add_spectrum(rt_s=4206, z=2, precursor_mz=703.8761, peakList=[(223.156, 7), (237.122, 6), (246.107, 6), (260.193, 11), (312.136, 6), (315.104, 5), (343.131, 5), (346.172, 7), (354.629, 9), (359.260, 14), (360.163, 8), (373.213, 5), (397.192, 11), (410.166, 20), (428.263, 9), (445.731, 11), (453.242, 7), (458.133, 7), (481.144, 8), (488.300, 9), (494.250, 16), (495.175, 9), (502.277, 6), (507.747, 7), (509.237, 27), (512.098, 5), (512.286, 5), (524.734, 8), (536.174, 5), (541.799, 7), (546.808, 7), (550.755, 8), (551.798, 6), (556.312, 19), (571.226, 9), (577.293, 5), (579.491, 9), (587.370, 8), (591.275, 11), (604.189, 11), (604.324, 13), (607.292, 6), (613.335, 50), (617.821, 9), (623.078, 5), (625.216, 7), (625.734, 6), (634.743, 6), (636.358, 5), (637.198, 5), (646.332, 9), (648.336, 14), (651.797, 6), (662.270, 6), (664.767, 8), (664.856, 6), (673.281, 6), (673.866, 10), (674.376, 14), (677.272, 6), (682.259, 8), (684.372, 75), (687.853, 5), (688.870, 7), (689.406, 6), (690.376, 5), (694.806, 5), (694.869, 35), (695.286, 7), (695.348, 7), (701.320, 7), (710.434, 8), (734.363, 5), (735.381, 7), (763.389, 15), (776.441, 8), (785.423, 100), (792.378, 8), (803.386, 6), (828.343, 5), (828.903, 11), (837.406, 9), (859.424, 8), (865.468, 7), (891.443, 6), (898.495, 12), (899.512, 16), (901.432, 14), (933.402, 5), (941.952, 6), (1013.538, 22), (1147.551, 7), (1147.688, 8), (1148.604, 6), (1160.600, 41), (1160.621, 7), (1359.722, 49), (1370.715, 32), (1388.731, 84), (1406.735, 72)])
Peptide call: VFFDITAGGAPVGR
Confidence: 99%
Molecular formula: C65H99N17O18
Monoisotopic mass: 1405.7354 Da
Mass error: +1.6 ppm
Intensity explained: 39%
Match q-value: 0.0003
Measured neutral mass: 1405.738 Da
Interpreted peaks: 410.166 = internal FFD, 428.263 = y4, 509.237 = b4, 556.312 = y6, 604.324 = b5-H2O, 613.335 = y7, 684.372 = y8, 694.869 = precursor-H2O++, 695.348 = precursor-NH3++, 785.423 = y9, 898.495 = y10, 1013.538 = y11, 1160.600 = y12, 1406.735 = precursor

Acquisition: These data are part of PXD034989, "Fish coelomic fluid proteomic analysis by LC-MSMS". Cleavage enzyme: trypsin. Spectrometer: timsTOF Pro.